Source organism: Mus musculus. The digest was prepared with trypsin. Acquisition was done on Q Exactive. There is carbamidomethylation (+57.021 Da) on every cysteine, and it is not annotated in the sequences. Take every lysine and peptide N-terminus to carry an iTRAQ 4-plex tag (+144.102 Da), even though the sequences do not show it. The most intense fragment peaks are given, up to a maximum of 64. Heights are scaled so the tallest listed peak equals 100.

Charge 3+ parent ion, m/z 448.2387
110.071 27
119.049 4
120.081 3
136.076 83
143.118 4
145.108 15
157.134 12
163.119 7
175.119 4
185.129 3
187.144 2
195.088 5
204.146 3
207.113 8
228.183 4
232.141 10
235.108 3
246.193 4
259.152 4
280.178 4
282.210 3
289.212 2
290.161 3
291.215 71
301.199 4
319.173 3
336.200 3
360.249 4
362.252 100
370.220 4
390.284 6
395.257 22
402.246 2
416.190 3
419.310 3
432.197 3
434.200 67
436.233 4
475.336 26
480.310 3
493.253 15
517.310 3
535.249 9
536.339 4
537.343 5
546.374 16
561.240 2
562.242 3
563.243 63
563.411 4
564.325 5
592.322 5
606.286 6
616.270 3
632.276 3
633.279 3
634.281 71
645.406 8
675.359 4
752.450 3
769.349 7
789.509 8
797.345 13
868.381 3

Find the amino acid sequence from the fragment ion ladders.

Charge 3+ and m/z 448.2387 put the neutral mass of the precursor at 1341.694 Da.

y series, read from the C-terminus, beginning at water plus a proton (19.018):
y1 291.215: +272.197 = K(+144.10)
y2 362.252: +71.037 = A
y3 475.336: +113.084 = L/I
y4 546.374: +71.038 = A
Last y -> MH+ (whole peptide): 796.33 = an unassigned stretch

From a start of one proton (1.007), the b ions read from the N-terminal end:
b1 232.141: +231.134 = S with the terminal +144.10
b2 319.173: +87.032 = S
b3 434.200: +115.027 = D
b4 563.243: +129.043 = E
b5 634.281: +71.038 = A
b6 797.345: +163.064 = Y
b7 868.381: +71.036 = A
(MH+ - H2O) less the final b ion: 456.31 = an unassigned stretch

The match is SSDEAYAIAK (calculated mass 1341.702 Da). Telling L from I takes more than these masses.

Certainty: 99%
Identified fragments:
291.215: y1
362.252: y2
475.336: y3
546.374: y4
232.141: b1
319.173: b2
434.200: b3
563.243: b4
634.281: b5
797.345: b6
868.381: b7
416.190: b3-H2O
616.270: b5-H2O
204.146: a1
535.249: a4
606.286: a5
769.349: a6
157.134: internal AI-CO
185.129: internal AI
207.113: internal AY-CO
235.108: internal AY
136.076: immonium Y
145.108: tag ion